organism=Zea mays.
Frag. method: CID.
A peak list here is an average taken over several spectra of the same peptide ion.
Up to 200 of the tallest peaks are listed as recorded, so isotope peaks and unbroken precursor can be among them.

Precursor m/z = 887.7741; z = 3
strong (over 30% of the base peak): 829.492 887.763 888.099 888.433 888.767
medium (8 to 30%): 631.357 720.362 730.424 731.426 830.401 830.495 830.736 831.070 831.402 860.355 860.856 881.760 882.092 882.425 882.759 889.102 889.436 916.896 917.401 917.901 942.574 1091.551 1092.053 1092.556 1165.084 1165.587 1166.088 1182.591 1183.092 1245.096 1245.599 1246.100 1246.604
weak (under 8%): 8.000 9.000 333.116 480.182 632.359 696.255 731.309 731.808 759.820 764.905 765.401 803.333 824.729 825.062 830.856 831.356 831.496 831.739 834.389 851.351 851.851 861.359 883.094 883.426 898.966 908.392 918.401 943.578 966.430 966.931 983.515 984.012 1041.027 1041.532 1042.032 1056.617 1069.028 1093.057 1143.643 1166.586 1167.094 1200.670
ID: TAC[Carbamidomethyl]FTDGLHLSEEGSNIVVEEILK, probability 99%
Mods: carbamidomethylation on C3 | Chemical formula: C115H185N29O41S | Monoisotopic mass: 2660.3003 Da | Bond coverage: 12 of 23 | Order taken from the database: T1-A2, G7-E13, E20-K24
Interpreted peaks:
  333.116 b3
  480.182 b4
  631.357 y5
  632.359 y5 isotope
  696.255 b6
  730.424 y6
  731.309 b13++
  731.426 y6 isotope
  731.808 b13++ isotope
  759.820 b14++
  803.333 b15++
  829.492 y7
  830.401 y22+++
  830.495 y7 isotope
  830.736 y22+++ isotope
  831.070 y22+++ 2nd isotope
  831.402 y22+++ 3rd isotope
  851.351 b16-H2O++
  851.851 b16-H2O++ isotope
  860.355 b16++
  860.856 b16++ isotope
  861.359 b16++ 2nd isotope
  881.760 parent-H2O+++
  882.092 parent-NH3+++
  882.425 parent-NH3+++ isotope
  882.759 parent-NH3+++ 2nd isotope
  883.094 parent-NH3+++ 3rd isotope
  887.763 parent+++
  888.099 parent+++ isotope
  888.433 parent+++ 2nd isotope
  888.767 parent+++ 3rd isotope
  916.896 b17++
  917.401 b17++ isotope
  917.901 b17++ 2nd isotope
  918.401 b17++ 3rd isotope
  942.574 y8
  943.578 y8 isotope
  966.430 b18++
  966.931 b18++ isotope
  983.515 y18++
  984.012 y18++ isotope
  1041.027 y19++
  1041.532 y19++ isotope
  1042.032 y19++ 2nd isotope
  1056.617 y9
  1091.551 y20++
  1092.053 y20++ isotope
  1092.556 y20++ 2nd isotope
  1093.057 y20++ 3rd isotope
  1143.643 y10
  1165.084 y21++
  1165.587 y21++ isotope
  1166.088 y21++ 2nd isotope
  1166.586 y21++ 3rd isotope
  1200.670 y11
  1245.096 y22++
  1245.599 y22++ isotope
  1246.100 y22++ 2nd isotope
  1246.604 y22++ 3rd isotope